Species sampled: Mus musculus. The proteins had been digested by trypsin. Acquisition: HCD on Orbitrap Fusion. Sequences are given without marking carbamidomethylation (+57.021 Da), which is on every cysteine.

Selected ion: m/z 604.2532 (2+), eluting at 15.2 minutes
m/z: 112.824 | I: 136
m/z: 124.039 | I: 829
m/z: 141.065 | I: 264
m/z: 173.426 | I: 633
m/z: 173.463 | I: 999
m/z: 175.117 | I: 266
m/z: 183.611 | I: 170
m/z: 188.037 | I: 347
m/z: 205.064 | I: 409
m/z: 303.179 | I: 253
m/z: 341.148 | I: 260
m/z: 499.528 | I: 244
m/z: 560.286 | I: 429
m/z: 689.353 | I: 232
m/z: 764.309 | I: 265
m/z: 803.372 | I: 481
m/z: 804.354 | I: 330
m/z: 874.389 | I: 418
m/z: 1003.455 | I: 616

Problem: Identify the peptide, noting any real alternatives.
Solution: GM(ox)EANEQEQR
Certainty: 99%

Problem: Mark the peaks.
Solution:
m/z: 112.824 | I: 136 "?"
m/z: 124.039 | I: 829 "?"
m/z: 141.065 | I: 264 "?"
m/z: 173.426 | I: 633 "?"
m/z: 173.463 | I: 999 "?"
m/z: 175.117 | I: 266 "y1"
m/z: 183.611 | I: 170 "?"
m/z: 188.037 | I: 347 "?"
m/z: 205.064 | I: 409 "b2"
m/z: 303.179 | I: 253 "y2"
m/z: 341.148 | I: 260 "b4-CH4SO"
m/z: 499.528 | I: 244 "?"
m/z: 560.286 | I: 429 "y4"
m/z: 689.353 | I: 232 "?"
m/z: 764.309 | I: 265 "?"
m/z: 803.372 | I: 481 "y6"
m/z: 804.354 | I: 330 "?"
m/z: 874.389 | I: 418 "y7"
m/z: 1003.455 | I: 616 "y8"

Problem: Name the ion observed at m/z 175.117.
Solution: The peak at m/z 175.117 is assigned to y1, which represents the last residue (R), charge 1+.

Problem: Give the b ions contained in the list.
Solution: b2.